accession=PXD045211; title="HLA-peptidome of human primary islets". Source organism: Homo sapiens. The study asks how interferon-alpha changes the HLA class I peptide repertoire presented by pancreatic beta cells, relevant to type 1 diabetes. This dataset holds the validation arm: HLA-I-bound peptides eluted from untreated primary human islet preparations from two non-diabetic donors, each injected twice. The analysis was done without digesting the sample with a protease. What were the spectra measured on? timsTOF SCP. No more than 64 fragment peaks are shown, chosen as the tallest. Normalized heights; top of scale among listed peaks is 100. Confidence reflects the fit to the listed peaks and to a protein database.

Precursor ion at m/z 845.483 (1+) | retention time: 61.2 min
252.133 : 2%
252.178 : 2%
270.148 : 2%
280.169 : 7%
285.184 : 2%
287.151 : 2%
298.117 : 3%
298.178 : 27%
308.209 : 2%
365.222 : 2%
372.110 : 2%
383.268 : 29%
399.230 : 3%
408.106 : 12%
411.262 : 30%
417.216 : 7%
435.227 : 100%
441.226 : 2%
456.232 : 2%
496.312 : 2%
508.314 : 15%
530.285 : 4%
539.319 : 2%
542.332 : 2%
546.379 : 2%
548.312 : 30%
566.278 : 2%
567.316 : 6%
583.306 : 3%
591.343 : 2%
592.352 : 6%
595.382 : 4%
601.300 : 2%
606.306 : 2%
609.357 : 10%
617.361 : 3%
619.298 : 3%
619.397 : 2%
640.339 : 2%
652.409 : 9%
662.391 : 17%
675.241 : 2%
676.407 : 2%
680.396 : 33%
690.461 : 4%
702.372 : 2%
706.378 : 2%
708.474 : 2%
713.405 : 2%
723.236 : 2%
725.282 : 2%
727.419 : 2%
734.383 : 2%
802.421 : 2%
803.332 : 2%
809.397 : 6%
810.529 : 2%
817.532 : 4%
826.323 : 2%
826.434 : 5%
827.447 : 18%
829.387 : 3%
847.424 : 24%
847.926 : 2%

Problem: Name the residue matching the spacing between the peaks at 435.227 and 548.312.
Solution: The distance between the peaks is 113.085, which fits the residue mass of leucine or isoleucine (L/I), 113.084.

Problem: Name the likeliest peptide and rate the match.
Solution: PSILPTAF (prob. 99%)

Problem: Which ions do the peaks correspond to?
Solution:
int PTA-H2O	252.133
int PTA	270.148
b3	298.178
a4	383.268
b4	411.262
y4-H2O	417.216
y4	435.227
b5	508.314
y5	548.312
b6-H2O	591.343
b6	609.357
a7	652.409
b7-H2O	662.391
b7	680.396

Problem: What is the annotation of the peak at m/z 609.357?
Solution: The signal at m/z 609.357 is annotated b6: the first 6 residues (PSILPT), charge 1+.

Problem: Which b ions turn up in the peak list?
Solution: b3, b4, b5, b6 and b7.

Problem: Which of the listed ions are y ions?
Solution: y4 and y5.